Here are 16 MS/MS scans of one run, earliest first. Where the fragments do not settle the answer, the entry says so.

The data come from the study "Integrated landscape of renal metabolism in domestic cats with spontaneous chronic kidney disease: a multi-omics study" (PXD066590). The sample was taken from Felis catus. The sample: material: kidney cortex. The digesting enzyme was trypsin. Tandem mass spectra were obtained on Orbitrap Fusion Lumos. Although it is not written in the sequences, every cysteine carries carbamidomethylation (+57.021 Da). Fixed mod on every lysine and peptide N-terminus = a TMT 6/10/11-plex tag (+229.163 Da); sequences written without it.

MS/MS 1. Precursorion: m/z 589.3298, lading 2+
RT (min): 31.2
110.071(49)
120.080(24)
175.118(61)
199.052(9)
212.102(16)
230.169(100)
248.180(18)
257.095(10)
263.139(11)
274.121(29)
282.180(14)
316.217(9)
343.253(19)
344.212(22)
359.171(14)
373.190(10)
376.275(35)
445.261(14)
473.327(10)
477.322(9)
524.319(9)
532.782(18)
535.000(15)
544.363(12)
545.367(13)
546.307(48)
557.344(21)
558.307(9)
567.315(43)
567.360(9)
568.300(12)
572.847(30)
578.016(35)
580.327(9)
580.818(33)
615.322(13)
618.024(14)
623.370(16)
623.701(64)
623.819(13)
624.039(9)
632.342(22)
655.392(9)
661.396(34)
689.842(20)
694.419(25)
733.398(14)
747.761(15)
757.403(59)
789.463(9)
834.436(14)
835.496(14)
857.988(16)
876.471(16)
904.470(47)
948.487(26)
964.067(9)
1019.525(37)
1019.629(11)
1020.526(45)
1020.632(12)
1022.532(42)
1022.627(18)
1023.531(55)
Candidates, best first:
1) NTTPNFVR | almost certain
Taxon: Felis catus
Peaks accounted for: cleaved tag at 230.17, y(1) at 175.12, b(5) at 757.40, b(3) at 546.31, b(6) at 904.47, parent-17(2+) at 580.82, F immonium at 120.08, b(1) at 344.21, a(6) at 876.47, b(2) at 445.26, y(7) at 834.44, y(6) at 733.40, PNF internal at 359.17, y(5)-17 at 615.32, a(1) at 316.22, parent-18(2+) at 580.33

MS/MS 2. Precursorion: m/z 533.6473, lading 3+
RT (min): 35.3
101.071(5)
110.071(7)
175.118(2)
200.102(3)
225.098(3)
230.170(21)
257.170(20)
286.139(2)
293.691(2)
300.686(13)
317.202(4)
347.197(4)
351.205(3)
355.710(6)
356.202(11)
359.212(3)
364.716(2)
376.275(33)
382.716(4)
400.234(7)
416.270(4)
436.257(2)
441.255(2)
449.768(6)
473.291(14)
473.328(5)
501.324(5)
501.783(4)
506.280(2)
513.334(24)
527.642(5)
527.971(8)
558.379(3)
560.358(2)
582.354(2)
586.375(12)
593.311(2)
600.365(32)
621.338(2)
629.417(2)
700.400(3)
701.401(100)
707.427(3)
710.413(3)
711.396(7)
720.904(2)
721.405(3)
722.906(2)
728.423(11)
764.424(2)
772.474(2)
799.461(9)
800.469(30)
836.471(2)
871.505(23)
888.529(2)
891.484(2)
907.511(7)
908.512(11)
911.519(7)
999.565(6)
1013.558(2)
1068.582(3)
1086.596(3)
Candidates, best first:
1) SVGIDVAQSHK | almost certain
Taxon: Felis catus
Peaks accounted for: b(5) at 701.40, y(1) at 376.28, y(3) at 600.37, b(6) at 800.47, y(2) at 513.33, b(7) at 871.51, cleaved tag at 230.17, y(2)(2+) at 257.17, b(3) at 473.29, y(3)(2+) at 300.69, b(4) at 586.38, y(4)-17(2+) at 356.20, y(4) at 728.42, y(5) at 799.46, parent-17(3+) at 527.97, y(4)-17 at 711.40, H immonium at 110.07, y(5)(2+) at 400.23, b(8) at 999.57, y(6)(2+) at 449.77, y(4)-18(2+) at 355.71, Q immonium at 101.07, parent-18(3+) at 527.64, b(2) at 416.27, b(1) at 317.20, SH internal at 225.10, b(9) at 1086.60, a(4) at 558.38, b(9)-18 at 1068.58, AQ internal at 200.10, y(4)-18 at 710.41, y(4)(2+) at 364.72, a(6) at 772.47, y(3)-18 at 582.35, GID internal at 286.14, y(6)-17(2+) at 441.26, y(7) at 1013.56

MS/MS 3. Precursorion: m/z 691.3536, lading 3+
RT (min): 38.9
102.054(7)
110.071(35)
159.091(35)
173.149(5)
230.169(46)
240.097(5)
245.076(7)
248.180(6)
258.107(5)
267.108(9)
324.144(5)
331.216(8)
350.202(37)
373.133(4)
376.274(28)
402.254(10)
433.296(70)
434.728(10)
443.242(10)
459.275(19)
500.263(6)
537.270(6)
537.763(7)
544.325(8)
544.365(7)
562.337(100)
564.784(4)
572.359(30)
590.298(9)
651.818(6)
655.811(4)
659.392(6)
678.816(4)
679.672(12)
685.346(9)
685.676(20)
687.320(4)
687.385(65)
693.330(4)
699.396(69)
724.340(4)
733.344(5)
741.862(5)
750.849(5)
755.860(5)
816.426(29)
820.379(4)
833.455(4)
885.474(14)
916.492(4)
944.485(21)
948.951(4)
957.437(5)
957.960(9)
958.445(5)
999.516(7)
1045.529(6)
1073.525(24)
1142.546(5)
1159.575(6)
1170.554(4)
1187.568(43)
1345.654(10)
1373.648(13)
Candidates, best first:
1) TAGIDEQENWHEGK | almost certain
Taxon: Felis catus
Peaks accounted for: y(3) at 562.34, y(2) at 433.30, y(4) at 699.40, b(5) at 687.39, cleaved tag at 230.17, b(9) at 1187.57, y(4)(2+) at 350.20, H immonium at 110.07, W immonium at 159.09, b(4) at 572.36, b(6) at 816.43, y(1) at 376.27, b(8) at 1073.53, b(7) at 944.49, parent-17(3+) at 685.68, b(3) at 459.28, y(5) at 885.47, b(10) at 1373.65, b(2) at 402.25, y(5)(2+) at 443.24, a(10) at 1345.65, y(5)-17(2+) at 434.73, HE internal at 267.11, parent-18(3+) at 685.35, b(1) at 331.22, y(3)-18 at 544.33, y(6) at 999.52, E immonium at 102.05, DE internal at 245.08, a(4) at 544.37, a(8) at 1045.53, a(5) at 659.39, a(9) at 1159.58, y(6)(2+) at 500.26, b(11)(2+) at 755.86, EQ-18 internal at 240.10, WH internal at 324.14, EQ internal at 258.11, y(10)(2+) at 750.85, b(12)(2+) at 820.38, y(7)(2+) at 564.78, DEQ internal at 373.13, y(9)(2+) at 693.33, a(7) at 916.49

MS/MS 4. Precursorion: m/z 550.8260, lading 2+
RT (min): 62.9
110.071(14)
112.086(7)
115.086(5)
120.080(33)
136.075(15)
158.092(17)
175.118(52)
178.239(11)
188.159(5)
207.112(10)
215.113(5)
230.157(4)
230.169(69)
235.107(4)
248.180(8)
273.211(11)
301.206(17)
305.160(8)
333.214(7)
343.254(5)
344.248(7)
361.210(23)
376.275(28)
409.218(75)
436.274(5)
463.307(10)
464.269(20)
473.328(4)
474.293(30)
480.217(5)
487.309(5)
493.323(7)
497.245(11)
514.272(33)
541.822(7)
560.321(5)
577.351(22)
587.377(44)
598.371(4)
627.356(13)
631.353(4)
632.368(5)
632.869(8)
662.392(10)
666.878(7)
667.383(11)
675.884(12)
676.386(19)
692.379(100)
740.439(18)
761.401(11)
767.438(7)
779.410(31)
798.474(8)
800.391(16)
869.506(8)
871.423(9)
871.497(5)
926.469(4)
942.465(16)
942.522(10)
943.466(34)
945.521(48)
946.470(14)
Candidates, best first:
1) MLLPGGAGR | almost certain
Taxon: Felis catus
Peaks accounted for: cleaved tag at 230.17, y(1) at 175.12, b(3) at 587.38, y(6) at 514.27, b(2) at 474.29, b(1) at 361.21, y(8) at 740.44, y(1)-17 at 158.09, y(7) at 627.36, y(6)-17 at 497.25, b(6) at 798.47, b(7) at 869.51, a(1) at 333.21, R-17 immonium at 112.09, parent-18(2+) at 541.82, y(2)-17 at 215.11

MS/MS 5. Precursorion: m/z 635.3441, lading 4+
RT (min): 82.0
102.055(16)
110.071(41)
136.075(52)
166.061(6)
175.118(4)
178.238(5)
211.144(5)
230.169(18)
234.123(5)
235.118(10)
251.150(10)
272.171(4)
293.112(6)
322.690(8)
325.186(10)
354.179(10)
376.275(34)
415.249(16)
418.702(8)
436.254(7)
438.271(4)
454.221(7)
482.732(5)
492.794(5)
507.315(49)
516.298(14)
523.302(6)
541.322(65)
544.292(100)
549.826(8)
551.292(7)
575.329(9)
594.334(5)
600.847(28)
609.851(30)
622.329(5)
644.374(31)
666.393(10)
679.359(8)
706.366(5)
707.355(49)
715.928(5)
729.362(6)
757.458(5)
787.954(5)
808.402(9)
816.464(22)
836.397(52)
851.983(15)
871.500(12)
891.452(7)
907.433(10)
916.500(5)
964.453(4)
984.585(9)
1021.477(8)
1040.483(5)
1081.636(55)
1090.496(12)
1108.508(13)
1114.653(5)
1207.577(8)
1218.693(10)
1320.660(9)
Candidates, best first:
1) GQEYEAGGSVIHPLNLHMK | almost certain
Taxon: Felis catus
Peaks accounted for: b(3) at 544.29, y(7)(2+) at 541.32, y(7) at 1081.64, Y immonium at 136.08, b(5) at 836.40, y(2) at 507.32, b(4) at 707.36, H immonium at 110.07, y(1) at 376.28, y(3) at 644.37, y(8)(2+) at 609.85, y(13)(2+) at 816.46, cleaved tag at 230.17, b(2) at 415.25, E immonium at 102.06, y(14)(2+) at 851.98, a(3) at 516.30, b(9) at 1108.51, b(9)-18 at 1090.50, y(5) at 871.50, HP internal at 235.12, y(8) at 1218.69, b(6) at 907.43, PLN internal at 325.19, IH internal at 251.15, y(9)(2+) at 666.39, b(11) at 1320.66, PLNLH internal at 575.33, a(5) at 808.40, y(6) at 984.59, b(10) at 1207.58, y(3)(2+) at 322.69, a(4) at 679.36, b(8) at 1021.48, b(15)(2+) at 891.45, y(5)(2+) at 436.25, b(12)(2+) at 729.36, EY internal at 293.11, PLNLHM internal at 706.37, y(4) at 757.46, PL internal at 211.14, y(15)(2+) at 916.50, y(12)(2+) at 787.95, y(10)(2+) at 715.93, y(6)(2+) at 492.79, PLNL internal at 438.27, b(7) at 964.45

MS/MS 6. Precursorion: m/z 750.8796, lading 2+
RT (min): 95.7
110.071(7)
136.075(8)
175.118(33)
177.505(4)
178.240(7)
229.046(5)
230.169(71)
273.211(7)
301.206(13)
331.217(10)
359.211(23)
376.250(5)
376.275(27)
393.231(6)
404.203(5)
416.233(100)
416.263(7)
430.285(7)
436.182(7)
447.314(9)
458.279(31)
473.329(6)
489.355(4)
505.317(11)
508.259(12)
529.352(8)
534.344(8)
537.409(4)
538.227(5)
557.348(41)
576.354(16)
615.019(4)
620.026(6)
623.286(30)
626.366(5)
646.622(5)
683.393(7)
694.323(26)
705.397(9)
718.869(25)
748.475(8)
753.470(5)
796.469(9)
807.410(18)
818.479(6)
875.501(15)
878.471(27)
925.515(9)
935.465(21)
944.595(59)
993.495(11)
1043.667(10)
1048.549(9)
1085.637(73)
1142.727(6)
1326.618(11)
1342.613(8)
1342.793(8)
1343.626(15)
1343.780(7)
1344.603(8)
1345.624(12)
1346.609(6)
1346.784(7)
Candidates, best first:
1) YDDAIQLYDR | almost certain
Taxon: Felis catus
Peaks accounted for: cleaved tag at 230.17, y(1) at 175.12, b(3) at 623.29, y(7) at 878.47, b(4) at 694.32, b(6) at 935.47, b(5) at 807.41, b(2) at 508.26, y(8) at 993.50, b(7) at 1048.55, Y immonium at 136.08, y(3)-17 at 436.18, b(1) at 393.23

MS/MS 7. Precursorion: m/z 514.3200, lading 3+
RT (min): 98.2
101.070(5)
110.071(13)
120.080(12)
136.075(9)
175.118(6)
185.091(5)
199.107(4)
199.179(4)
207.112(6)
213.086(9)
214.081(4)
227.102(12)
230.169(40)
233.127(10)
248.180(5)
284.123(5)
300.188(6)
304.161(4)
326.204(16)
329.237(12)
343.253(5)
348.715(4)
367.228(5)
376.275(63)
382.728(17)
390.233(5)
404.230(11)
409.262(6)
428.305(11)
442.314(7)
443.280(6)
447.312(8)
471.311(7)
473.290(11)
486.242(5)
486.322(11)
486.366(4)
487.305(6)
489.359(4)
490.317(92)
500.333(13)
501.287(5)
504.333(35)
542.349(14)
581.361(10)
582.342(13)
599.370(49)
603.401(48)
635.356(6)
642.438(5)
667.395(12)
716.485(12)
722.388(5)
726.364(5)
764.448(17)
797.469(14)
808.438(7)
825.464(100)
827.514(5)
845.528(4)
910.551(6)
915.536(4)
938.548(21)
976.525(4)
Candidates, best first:
1) VVNGPEILNK | almost certain
Taxon: Felis catus
Peaks accounted for: b(6) at 825.46, y(2) at 490.32, y(1) at 376.28, b(4) at 599.37, y(3) at 603.40, cleaved tag at 230.17, b(7) at 938.55, b(3) at 542.35, a(6) at 797.47, b(4)-17 at 582.34, PE internal at 227.10, y(4) at 716.49, b(1) at 329.24, b(2) at 428.31, y(2)-17 at 473.29, b(4)-18 at 581.36, b(6)-17 at 808.44, a(7) at 910.55, y(5)-18 at 827.51, GPE internal at 284.12, y(5) at 845.53, PE-28 internal at 199.11

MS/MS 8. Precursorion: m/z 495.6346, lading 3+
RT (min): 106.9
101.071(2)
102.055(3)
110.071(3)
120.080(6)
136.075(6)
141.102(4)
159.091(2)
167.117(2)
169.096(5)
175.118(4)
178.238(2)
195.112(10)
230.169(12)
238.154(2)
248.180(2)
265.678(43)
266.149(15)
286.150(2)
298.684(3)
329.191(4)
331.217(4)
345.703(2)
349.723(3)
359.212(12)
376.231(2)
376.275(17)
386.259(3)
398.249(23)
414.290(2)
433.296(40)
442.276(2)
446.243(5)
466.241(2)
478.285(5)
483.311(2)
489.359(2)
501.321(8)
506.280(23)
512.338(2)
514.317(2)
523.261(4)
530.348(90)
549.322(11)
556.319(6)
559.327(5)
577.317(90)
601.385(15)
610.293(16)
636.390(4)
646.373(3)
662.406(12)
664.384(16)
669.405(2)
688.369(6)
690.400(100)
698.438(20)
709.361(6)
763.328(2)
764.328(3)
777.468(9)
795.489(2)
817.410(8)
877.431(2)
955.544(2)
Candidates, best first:
1) EFALPPAPGK | almost certain
Taxon: Felis catus
Peaks accounted for: b(4) at 690.40, b(3) at 577.32, y(3) at 530.35, y(3)(2+) at 265.68, y(2) at 433.30, b(2) at 506.28, y(6)(2+) at 398.25, y(5) at 698.44, y(1) at 376.28, PPA internal at 266.15, y(4) at 601.39, a(4) at 662.41, cleaved tag at 230.17, b(1) at 359.21, a(3) at 549.32, PP internal at 195.11, F immonium at 120.08, PA internal at 169.10, a(2) at 478.29, PA-28 internal at 141.10, a(1) at 331.22, y(5)(2+) at 349.72, E immonium at 102.06, y(6) at 795.49, y(9)(3+) at 376.23, b(7) at 955.54, y(3)-18 at 512.34, PP-28 internal at 167.12

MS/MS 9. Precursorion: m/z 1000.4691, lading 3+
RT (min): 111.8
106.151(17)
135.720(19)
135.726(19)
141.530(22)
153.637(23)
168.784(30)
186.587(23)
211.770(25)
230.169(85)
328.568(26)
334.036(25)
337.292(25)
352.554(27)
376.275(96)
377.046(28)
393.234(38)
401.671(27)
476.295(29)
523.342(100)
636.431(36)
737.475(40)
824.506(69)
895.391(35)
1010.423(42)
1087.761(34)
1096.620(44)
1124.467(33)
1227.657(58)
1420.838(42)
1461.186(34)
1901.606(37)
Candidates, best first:
1) YSQGDDDGGSSSGGSSVMGSQSTLFK | highly likely
Taxon: Felis catus
Peaks accounted for: y(2) at 523.34, y(1) at 376.28, cleaved tag at 230.17, y(5) at 824.51, y(9) at 1227.66, y(8) at 1096.62, b(7) at 1010.42, y(4) at 737.48, b(1) at 393.23, y(3) at 636.43, b(6) at 895.39, b(9) at 1124.47

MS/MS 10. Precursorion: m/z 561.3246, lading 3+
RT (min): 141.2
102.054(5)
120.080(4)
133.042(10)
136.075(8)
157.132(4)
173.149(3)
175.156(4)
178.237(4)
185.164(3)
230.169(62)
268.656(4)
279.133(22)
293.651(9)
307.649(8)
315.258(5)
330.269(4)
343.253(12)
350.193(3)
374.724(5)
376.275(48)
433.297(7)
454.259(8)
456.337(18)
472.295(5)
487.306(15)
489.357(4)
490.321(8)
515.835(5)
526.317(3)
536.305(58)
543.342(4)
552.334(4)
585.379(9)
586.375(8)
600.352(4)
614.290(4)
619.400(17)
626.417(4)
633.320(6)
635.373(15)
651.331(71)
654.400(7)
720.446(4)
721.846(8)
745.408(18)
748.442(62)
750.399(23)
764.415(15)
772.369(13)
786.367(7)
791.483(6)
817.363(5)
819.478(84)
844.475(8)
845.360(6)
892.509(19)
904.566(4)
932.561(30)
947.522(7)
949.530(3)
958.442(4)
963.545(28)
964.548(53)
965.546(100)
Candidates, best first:
1) LLYEALVDCK | almost certain
Taxon: Felis catus
Peaks accounted for: b(5) at 819.48, y(3) at 651.33, cleaved tag at 230.17, b(4) at 748.44, y(2) at 536.31, y(1) at 376.28, b(6) at 932.56, y(4) at 750.40, b(2) at 456.34, b(3) at 619.40, b(1) at 343.25, C(cam) immonium at 133.04, Y immonium at 136.08, a(5) at 791.48, y(3)-18 at 633.32, a(1) at 315.26, E immonium at 102.05, a(6) at 904.57, y(2)(2+) at 268.66, a(4) at 720.45

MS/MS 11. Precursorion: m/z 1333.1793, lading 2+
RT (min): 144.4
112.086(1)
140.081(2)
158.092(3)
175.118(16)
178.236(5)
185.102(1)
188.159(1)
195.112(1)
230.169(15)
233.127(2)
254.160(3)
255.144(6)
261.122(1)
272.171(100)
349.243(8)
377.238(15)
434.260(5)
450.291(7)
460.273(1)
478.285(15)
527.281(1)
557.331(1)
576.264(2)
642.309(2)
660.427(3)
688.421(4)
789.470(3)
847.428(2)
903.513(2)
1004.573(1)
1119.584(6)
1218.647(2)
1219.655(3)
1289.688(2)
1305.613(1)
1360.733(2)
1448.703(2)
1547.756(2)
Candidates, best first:
1) FTPLTNTDVAAGLCQPYLSDPR | almost certain
Taxon: Felis catus
Peaks accounted for: y(2) at 272.17, y(1) at 175.12, cleaved tag at 230.17, b(1) at 377.24, b(2) at 478.29, a(1) at 349.24, a(2) at 450.29, y(2)-17 at 255.14, b(8) at 1119.58, b(4) at 688.42, y(2)-18 at 254.16, a(4) at 660.43, b(5) at 789.47, y(1)-17 at 158.09, b(6) at 903.51, y(7) at 847.43, PYLSD internal at 576.26, PLTNTD internal at 642.31, b(9) at 1218.65, b(11) at 1360.73, b(10) at 1289.69, PY-28 internal at 233.13, b(2)-18 at 460.27, R-17 immonium at 112.09, y(11) at 1305.61, PY internal at 261.12, PLTNT internal at 527.28, b(3)-18 at 557.33

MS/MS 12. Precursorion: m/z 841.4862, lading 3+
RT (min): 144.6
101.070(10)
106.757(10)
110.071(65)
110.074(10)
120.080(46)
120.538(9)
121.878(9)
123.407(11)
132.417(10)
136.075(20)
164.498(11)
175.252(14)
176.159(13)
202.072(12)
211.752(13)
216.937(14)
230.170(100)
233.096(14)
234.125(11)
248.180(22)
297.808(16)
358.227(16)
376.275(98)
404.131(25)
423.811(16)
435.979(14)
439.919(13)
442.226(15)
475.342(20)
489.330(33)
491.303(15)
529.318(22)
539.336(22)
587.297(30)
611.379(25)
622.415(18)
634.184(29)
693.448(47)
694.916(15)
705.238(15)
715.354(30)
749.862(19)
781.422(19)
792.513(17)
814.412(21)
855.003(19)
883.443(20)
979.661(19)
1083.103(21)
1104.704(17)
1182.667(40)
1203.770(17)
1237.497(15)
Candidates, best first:
1) QNDQVSFASLVEELKK | almost certain
Taxon: Felis catus
Peaks accounted for: cleaved tag at 230.17, y(1) at 376.28, F immonium at 120.08, b(3) at 587.30, b(4) at 715.35, y(15)(2+) at 1083.10, b(6)-18 at 883.44, y(5) at 1104.70, y(6) at 1203.77, y(3)(2+) at 423.81, b(1) at 358.23, Q immonium at 101.07

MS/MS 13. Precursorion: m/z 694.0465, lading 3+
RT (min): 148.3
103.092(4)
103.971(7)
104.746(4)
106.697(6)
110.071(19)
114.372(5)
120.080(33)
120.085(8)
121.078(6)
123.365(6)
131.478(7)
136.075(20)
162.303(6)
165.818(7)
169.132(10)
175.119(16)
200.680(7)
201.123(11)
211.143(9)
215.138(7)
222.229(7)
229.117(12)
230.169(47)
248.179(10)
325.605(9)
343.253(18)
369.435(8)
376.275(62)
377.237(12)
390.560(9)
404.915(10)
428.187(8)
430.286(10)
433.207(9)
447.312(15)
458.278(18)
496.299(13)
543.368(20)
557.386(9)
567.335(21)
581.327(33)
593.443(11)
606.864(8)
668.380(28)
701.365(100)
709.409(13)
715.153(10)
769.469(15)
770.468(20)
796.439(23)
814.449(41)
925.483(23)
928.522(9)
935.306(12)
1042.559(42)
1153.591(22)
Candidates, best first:
1) LDQDIIDLEQTAAHLR | almost certain
Peaks accounted for: b(4) at 701.37, cleaved tag at 230.17, b(7) at 1042.56, b(5) at 814.45, y(6) at 668.38, y(8) at 925.48, y(7) at 796.44, y(10) at 1153.59, y(5) at 567.34, H immonium at 110.07, b(2) at 458.28, b(1) at 343.25, y(1) at 175.12, y(4) at 496.30, DI internal at 229.12, DI-28 internal at 201.12, a(2) at 430.29

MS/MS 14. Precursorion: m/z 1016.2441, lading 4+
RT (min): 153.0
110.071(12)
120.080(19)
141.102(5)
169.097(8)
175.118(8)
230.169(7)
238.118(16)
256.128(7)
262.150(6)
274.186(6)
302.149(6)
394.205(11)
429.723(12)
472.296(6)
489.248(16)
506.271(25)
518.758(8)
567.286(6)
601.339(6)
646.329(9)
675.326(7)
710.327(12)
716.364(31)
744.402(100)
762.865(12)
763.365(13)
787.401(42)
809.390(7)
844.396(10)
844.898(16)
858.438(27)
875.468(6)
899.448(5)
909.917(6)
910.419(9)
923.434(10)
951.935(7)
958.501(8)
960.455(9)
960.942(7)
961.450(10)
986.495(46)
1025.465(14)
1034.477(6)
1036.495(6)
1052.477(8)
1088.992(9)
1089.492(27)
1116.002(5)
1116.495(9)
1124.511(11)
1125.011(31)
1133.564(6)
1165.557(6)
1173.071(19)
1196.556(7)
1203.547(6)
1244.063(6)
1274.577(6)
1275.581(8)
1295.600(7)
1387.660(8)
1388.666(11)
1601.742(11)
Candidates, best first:
1) EIEDAAQFATADPEPPLEELGYHIYSSDPPFEVR | highly likely
Taxon: Felis catus
Peaks accounted for: y(6) at 744.40, b(7) at 986.50, b(5) at 787.40, b(4) at 716.36, b(6) at 858.44, y(20)(2+) at 1173.07, F immonium at 120.08, H immonium at 110.07, y(1) at 175.12, a(7) at 958.50, cleaved tag at 230.17, y(10) at 1196.56, y(2) at 274.19, b(3) at 601.34, b(2) at 472.30, b(8) at 1133.56

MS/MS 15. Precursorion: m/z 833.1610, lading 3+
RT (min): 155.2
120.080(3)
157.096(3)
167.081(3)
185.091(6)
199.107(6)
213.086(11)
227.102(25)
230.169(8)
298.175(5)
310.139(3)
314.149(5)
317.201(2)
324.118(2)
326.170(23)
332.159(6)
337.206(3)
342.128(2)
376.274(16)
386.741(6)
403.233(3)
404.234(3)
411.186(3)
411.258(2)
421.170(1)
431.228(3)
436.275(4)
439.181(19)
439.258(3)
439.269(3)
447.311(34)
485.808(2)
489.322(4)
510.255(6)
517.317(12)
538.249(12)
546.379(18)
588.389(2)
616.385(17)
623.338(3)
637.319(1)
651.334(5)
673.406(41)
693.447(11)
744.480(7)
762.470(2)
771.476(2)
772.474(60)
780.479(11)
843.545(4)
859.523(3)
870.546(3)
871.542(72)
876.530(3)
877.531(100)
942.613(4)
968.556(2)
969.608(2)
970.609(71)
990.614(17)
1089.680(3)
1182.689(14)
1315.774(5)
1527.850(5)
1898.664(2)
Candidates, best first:
1) SSLVGVVVPDPEVLPSFVAK | almost certain
Taxon: Felis catus
Peaks accounted for: y(6) at 877.53, b(7) at 871.54, b(8) at 970.61, b(6) at 772.47, b(5) at 673.41, y(2) at 447.31, PE internal at 227.10, PEV internal at 326.17, PDPE internal at 439.18, y(3) at 546.38, b(4) at 616.39, y(7) at 990.61, y(1) at 376.27, b(10) at 1182.69, b(3) at 517.32, PDPEV internal at 538.25, PD internal at 213.09, y(4) at 693.45, y(5) at 780.48, cleaved tag at 230.17, a(6) at 744.48, PSF internal at 332.16, PS internal at 185.09, PE-28 internal at 199.11, LPS internal at 298.18, PDPEVL internal at 651.33, y(10) at 1315.77, y(12) at 1527.85, PSF-18 internal at 314.15, a(3) at 489.32, a(8) at 942.61, a(7) at 843.55, y(6)-18 at 859.52, PDP internal at 310.14, PEVLPS internal at 623.34, y(6)(2+) at 439.27, PSFV internal at 431.23, F immonium at 120.08, b(2) at 404.23, y(8) at 1089.68, PS-18 internal at 167.08, VG internal at 157.10, DPE internal at 342.13, y(5)-18 at 762.47, a(4) at 588.39, b(1) at 317.20, DPE-18 internal at 324.12

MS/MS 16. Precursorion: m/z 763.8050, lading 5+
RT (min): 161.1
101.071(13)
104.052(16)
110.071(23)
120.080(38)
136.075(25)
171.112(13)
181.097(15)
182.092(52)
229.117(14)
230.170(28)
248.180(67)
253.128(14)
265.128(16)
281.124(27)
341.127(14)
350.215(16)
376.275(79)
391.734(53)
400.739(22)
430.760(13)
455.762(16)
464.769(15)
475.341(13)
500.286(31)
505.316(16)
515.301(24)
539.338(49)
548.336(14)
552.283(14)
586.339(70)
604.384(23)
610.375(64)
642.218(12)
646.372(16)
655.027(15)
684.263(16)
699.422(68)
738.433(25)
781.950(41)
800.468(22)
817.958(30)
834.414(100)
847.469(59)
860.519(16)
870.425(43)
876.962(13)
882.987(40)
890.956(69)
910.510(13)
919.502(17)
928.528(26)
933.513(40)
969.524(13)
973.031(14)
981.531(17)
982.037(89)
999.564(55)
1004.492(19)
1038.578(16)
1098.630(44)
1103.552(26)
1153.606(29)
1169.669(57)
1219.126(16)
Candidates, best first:
1) VADALTQAVAHM[Oxidation]DDLPTAM[Oxidation]SALSDLHAYKLR | about even
2) VADALTQAVAHMDDLPTAM[Oxidation]SALSDLH[Oxidation]AYKLR | less likely
Positional isomers that this scan does not fully resolve.
Peaks accounted for for the leading candidate: b(4) at 586.34, b(5) at 699.42, b(10) at 1169.67, b(8) at 999.56, b(9) at 1098.63, cleaved tag at 230.17, b(7) at 928.53, Y immonium at 136.08, b(3) at 515.30, H immonium at 110.07, b(6) at 800.47, M immonium at 104.05, Q immonium at 101.07, b(7)-18 at 910.51